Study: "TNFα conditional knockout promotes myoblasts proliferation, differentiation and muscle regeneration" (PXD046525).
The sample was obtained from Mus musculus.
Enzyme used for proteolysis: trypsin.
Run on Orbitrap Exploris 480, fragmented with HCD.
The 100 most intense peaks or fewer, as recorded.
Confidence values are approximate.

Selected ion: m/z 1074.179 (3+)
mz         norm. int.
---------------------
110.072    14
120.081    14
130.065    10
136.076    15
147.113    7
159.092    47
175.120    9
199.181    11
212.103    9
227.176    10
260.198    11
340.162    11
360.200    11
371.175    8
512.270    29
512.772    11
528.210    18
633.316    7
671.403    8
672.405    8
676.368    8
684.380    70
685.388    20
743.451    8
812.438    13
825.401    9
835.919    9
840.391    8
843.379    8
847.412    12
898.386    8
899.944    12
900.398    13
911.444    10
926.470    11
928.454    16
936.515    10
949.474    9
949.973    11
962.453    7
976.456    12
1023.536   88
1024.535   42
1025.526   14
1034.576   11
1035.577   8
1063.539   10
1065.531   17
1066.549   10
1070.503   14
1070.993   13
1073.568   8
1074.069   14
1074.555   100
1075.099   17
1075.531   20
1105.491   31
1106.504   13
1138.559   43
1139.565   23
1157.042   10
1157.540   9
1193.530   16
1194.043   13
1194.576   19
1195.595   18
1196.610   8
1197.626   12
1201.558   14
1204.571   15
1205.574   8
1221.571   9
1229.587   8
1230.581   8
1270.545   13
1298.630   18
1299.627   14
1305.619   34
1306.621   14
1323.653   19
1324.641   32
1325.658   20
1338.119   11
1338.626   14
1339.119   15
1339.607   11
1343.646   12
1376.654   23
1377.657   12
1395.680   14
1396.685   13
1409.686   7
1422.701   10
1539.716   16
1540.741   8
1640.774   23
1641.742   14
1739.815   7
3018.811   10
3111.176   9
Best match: ALGALVDNCAPGLCPDWEAWDPNQPVQNAR
Probability correct: 0.90
Modified residues: none; Elemental formula: C140H210N40O44S2; Protein: Filamin-C (Flnc, Q8VHX6); Residues: 191-220
Assignments:
y(9): 1023.536
y(6): 684.380
Imm-W: 159.092
y(10): 1138.559
y(9) isotope: 1024.535
y(11): 1324.641
y(9)^2: 512.270
y(10) isotope: 1139.565
y(6) isotope: 685.388
b(14): 1298.630
int. PDWE: 528.210
b(10): 928.454
b(14) isotope: 1299.627
b(15): 1395.680
b(15) isotope: 1396.685
y(7): 812.438
y(3): 360.200
y(8): 926.470
int. PNQ: 340.162
y(9)^2 isotope: 512.772
b(10)-NH3: 911.444
y(1): 175.120
int. PGLC: 371.175
b(9)-NH3: 840.391